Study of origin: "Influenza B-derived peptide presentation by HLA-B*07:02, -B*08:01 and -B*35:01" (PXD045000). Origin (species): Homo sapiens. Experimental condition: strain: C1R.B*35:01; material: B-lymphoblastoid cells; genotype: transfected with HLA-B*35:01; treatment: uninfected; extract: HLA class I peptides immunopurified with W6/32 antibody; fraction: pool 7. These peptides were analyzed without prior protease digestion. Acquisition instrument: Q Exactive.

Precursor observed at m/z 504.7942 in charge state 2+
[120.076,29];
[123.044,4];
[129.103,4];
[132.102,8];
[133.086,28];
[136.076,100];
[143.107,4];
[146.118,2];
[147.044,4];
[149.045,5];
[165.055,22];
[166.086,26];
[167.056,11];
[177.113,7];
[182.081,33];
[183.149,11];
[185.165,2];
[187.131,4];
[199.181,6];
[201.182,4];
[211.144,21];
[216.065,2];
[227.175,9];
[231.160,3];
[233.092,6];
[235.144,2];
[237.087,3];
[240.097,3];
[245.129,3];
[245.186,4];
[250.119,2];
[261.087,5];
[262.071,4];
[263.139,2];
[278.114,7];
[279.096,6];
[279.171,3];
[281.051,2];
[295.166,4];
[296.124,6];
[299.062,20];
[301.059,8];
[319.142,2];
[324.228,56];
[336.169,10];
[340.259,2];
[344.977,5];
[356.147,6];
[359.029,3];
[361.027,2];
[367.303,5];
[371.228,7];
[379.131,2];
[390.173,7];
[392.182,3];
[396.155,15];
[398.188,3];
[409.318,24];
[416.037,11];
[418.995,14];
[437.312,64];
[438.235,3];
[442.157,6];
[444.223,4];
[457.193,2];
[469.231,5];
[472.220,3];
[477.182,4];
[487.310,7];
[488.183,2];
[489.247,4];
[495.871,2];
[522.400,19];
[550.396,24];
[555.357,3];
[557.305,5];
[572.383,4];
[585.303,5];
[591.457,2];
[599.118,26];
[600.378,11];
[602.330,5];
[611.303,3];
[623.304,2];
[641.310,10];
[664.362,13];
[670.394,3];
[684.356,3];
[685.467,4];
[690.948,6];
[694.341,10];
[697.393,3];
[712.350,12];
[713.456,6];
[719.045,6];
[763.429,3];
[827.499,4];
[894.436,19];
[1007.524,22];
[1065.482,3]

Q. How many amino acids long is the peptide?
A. It has 8 residues.

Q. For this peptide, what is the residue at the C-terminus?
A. Tyrosine (Y).

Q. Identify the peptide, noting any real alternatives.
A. LPLLIYNY - very strong

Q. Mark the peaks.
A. immonium Y = 136.076 | y1 = 182.081 | a2 = 183.149 | b2 = 211.144 | y2-H2O = 278.114 | y2-NH3 = 279.096 | y2 = 296.124 | b3 = 324.228 | int(LLI) = 340.259 | a4 = 409.318 | b4 = 437.312 | y3-NH3 = 442.157 | a5 = 522.400 | b5 = 550.396 | int(PLLIY) = 600.378 | a6 = 685.467 | b6 = 713.456 | b7 = 827.499